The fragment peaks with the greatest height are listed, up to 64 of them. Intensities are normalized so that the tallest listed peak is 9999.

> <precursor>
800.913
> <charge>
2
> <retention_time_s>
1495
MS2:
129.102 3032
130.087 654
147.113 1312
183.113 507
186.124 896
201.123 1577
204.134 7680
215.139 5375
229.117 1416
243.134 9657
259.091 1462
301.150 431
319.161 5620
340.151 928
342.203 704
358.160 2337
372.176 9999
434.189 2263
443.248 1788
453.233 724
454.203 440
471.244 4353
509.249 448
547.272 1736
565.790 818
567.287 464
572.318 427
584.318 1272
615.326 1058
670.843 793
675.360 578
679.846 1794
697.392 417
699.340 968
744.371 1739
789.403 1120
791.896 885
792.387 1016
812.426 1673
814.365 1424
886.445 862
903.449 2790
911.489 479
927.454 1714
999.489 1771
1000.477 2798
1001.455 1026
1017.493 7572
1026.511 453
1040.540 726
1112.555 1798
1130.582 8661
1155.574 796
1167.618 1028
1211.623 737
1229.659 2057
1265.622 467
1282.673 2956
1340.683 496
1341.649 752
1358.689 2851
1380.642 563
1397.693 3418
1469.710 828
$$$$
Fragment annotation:
* 147.11 = y1
* 204.13 = y2
* 319.16 = y3
* 434.19 = y4
* 547.27 = y5
* 675.36 = y6
* 789.40 = y7
* 903.45 = y8
* 1017.49 = y9
* 509.25 = y9(2+)
* 1130.58 = y10
* 565.79 = y10(2+)
* 1229.66 = y11
* 615.33 = y11(2+)
* 1358.69 = y12
* 679.85 = y12(2+)
* 744.37 = y13(2+)
* 243.13 = b2
* 372.18 = b3
* 471.24 = b4
* 584.32 = b5
* 812.43 = b7
* 1167.62 = b10
* 1282.67 = b11
* 1397.69 = b12
* 699.34 = b12(2+)
* 129.10 = y1-18
* 130.09 = y1-17
* 186.12 = y2-18
* 301.15 = y3-18
* 999.49 = y9-18
* 1000.48 = y9-17
* 1112.56 = y10-18
* 1211.62 = y11-18
* 1340.68 = y12-18
* 1341.65 = y12-17
* 670.84 = y12-18(2+)
* 1469.71 = y13-18
* 453.23 = b4-18
* 1265.62 = b11-17
* 1380.64 = b12-17
* 215.14 = a2
* 443.25 = a4
* 791.90 = prec-18(2+)
* 792.39 = prec-17(2+)
* 201.12 = int EV-28
* 229.12 = int EV
* 259.09 = int EE
* 340.15 = int EEV-18
* 342.20 = int EVL
* 358.16 = int EEV
ID: IEEVLNNNKLDN(+0.98)GK
Conf.: almost certain, 99%
PTMs: deamidation on N12
Calculated monoisotopic mass: 1599.8104 Da
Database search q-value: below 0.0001
Precursor neutral mass: 1599.811 Da

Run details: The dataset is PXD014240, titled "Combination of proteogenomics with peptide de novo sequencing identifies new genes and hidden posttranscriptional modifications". This one is from Sordaria macrospora. Protein digestion was performed with trypsin.